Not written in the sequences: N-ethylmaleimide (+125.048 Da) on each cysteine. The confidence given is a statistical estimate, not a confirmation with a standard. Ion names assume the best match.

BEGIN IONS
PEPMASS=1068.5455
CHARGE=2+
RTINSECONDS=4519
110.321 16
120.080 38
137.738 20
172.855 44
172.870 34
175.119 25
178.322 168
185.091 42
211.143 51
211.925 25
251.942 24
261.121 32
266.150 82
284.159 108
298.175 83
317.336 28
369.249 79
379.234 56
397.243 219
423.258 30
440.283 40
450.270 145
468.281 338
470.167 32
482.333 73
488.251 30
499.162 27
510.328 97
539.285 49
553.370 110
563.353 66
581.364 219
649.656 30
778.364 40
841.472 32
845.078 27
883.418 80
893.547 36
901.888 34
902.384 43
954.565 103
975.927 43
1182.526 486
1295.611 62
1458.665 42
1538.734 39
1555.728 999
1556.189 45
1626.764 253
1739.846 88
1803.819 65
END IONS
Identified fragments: {"y_4": 539.29, "y_7 +SQE": 883.42, "y_10 +PSD": 1182.53, "y_11 +L": 1295.61, "y_12 +Y": 1458.67, "y_13 +P": 1555.73, "y_13++": 778.36, "y_14 +A": 1626.76, "y_15 +L": 1739.85, "b_2 +IP": 211.14, "b_3 +S": 298.18, "b_4 +V": 397.24, "b_5 +L": 510.33, "b_6 +A": 581.36, "b_8 +PY": 841.47, "b_9 +L": 954.57, "b_4-H2O": 379.23, "b_6-H2O": 563.35, "a_4": 369.25, "a_5": 482.33, "a_6": 553.37, "internal-PS": 185.09, "internal-PY": 261.12, "internal-PSV-H2O": 266.15, "internal-PSV": 284.16, "internal-PSVLA": 468.28}
Top candidate: IPSVLAPYLPSDSQETYQK
Certainty: 99%
Lower-ranked matches: none
Calculated mass: 2135.0787 Da | Precursor mass error: -1.0 ppm | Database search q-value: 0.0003 | Measured neutral mass: 2135.076 Da | Order not fixed by the main ion series: I1-P2, P10-D12, S13-E15, T16-K19

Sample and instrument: Species in the dataset: Yarrowia lipolytica and Rhodotorula toruloides. Recorded for this sample: strain: IFO0880; material: cells; method: label-free data-dependent acquisition, Orbitrap Fusion Lumos. The protein sample was treated with trypsin for digestion. Peptide fragmentation: HCD.